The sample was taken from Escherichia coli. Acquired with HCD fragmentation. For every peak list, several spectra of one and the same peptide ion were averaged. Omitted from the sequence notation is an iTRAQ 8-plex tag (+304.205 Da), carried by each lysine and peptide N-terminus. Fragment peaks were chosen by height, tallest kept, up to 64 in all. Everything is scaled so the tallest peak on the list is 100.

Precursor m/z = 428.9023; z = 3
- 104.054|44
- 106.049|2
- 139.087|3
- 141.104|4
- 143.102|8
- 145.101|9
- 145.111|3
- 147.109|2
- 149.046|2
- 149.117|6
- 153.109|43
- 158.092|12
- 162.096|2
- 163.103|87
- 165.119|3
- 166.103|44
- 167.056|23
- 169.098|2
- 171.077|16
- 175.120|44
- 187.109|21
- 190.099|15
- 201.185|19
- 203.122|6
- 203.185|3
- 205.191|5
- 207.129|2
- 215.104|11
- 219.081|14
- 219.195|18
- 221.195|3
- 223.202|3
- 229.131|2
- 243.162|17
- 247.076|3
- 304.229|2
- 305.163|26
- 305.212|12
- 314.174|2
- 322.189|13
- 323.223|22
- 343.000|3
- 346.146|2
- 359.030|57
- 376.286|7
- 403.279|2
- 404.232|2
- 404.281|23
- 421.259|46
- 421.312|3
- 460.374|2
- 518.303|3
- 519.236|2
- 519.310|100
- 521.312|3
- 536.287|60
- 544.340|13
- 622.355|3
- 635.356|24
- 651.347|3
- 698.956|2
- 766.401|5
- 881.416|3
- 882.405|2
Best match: VDMVDVFR (confident, 99%)
Matched intensity: 50% | Protein match: Uncharacterized protein YccU (yccU, P75874) | Residues: 71-78 | Residues the ladder does not order: none
Marked peaks:
  104.054 immonium M
  158.092 y1-NH3
  175.120 y1
  187.109 int VD-CO
  215.104 int VD
  219.081 int DM-CO
  247.076 int DM
  305.163 y2-NH3
  305.212 intact tag
  314.174 int VDV
  322.189 y2
  346.146 int DMV
  376.286 a1
  404.232 y3-NH3
  404.281 b1
  421.259 y3
  519.310 b2
  536.287 y4
  622.355 a3
  635.356 y5
  766.401 y6
  881.416 y7
  882.405 y7 iso1